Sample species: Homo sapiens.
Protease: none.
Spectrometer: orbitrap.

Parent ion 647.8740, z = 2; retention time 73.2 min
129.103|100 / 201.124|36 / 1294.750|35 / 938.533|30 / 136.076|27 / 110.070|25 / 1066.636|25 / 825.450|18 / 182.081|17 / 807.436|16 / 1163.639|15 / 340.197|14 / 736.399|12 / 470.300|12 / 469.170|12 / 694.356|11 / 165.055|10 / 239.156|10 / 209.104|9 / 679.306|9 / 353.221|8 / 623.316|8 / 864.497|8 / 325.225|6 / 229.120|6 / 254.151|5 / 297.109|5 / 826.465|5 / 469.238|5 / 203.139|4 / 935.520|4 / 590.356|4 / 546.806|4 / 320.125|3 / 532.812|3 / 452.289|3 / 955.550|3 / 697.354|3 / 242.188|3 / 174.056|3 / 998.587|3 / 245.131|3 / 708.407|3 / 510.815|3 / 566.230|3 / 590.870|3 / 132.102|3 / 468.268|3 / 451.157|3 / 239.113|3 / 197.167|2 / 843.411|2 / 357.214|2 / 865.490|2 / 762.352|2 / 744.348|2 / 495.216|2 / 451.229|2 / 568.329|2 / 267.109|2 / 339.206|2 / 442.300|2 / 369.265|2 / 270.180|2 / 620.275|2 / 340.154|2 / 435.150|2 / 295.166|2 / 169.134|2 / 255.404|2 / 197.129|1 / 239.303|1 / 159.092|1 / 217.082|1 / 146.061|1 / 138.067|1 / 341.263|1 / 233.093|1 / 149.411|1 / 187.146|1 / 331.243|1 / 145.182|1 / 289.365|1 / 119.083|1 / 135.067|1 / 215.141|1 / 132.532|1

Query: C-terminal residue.
Leucine or isoleucine, symbol L/I.

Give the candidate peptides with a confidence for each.
1) DIKLKDIEHAL (99%)

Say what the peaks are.
110.070: imm. H, 132.102: y1, 201.124: a2, 203.139: y2, 229.120: b2, 339.206: b3-H2O, 340.197: y3, 357.214: b3, 442.300: a4, 451.229: y4-H2O, 452.289: b4-H2O, 469.238: y4, 470.300: b4, 546.806: b9^2+, 590.356: y10^2+, 697.354: y6, 807.436: y7-H2O, 825.450: y7, 938.533: y8, 955.550: b8, 1066.636: y9, 1163.639: b10

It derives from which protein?
Torsin-1A (TOR1A, O14656), residues 230 to 240.